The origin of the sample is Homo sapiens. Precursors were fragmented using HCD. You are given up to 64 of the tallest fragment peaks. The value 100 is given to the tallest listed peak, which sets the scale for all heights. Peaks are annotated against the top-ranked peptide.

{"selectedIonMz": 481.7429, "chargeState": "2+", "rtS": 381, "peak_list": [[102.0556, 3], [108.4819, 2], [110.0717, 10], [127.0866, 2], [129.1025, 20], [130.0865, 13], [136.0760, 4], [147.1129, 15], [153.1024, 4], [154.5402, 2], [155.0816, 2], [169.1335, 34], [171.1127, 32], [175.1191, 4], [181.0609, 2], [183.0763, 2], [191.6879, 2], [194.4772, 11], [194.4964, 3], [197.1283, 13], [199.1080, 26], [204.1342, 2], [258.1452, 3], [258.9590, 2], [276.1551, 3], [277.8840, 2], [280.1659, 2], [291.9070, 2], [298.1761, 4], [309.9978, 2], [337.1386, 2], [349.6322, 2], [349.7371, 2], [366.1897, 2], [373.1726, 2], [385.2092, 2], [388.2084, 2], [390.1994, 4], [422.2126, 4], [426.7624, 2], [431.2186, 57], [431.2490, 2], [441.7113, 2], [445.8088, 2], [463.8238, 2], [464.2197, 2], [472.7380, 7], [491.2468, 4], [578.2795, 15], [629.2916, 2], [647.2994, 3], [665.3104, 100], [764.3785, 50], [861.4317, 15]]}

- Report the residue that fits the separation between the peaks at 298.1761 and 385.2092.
  The difference is 87.0331, which corresponds to serine (S), residue mass 87.0320.

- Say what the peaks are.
  147.1129 -> y(1), 276.1551 -> y(2), 390.1994 -> y(3), 491.2468 -> y(4), 578.2795 -> y(5), 665.3104 -> y(6), 764.3785 -> y(7), 861.4317 -> y(8), 431.2186 -> y(8) 2+, 199.1080 -> b(2), 298.1761 -> b(3), 385.2092 -> b(4), 129.1025 -> y(1)-H2O, 130.0865 -> y(1)-NH3, 258.1452 -> y(2)-H2O, 373.1726 -> y(3)-NH3, 647.2994 -> y(6)-H2O, 422.2126 -> y(8)-H2O 2+, 280.1659 -> b(3)-H2O, 171.1127 -> a(2), 472.7380 -> prec-H2O 2+, 169.1335 -> int PV-CO, 197.1283 -> int PV, 102.0556 -> E immonium

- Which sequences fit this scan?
  TPVSSTNEK
Match probability: 0.99

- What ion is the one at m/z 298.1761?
  The peak at m/z 298.1761 is the ion b(3), which here means the first 3 residues (TPV), charge 1+.

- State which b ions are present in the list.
  b2, b3 and b4.

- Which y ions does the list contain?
  y1, y2, y3, y4, y5, y6, y7 and y8.